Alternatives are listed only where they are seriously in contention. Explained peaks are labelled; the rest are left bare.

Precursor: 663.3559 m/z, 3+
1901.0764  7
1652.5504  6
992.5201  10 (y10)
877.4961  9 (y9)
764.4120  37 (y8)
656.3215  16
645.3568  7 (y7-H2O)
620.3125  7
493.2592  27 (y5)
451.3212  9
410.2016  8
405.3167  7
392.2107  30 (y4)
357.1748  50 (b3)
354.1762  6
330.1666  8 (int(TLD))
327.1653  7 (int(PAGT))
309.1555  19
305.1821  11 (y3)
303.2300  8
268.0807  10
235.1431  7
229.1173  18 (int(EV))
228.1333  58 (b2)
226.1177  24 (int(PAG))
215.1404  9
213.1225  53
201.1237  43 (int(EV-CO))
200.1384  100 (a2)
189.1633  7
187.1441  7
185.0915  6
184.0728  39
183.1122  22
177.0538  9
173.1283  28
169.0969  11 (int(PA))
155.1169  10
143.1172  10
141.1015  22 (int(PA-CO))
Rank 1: NIEVPAGTTLDLTGLTSGTK (very likely, 90%)
Elemental formula: C85H146N22O32; Calculated mass: 1987.0474 Da; Matched intensity: 60%; Cleavages seen: 8 of 19; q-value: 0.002

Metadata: The sample originates from Aspergillus niger. Conditions of this sample: extract: tryptic peptides. Proteins were cut into peptides with trypsin. Which instrument? Q Exactive.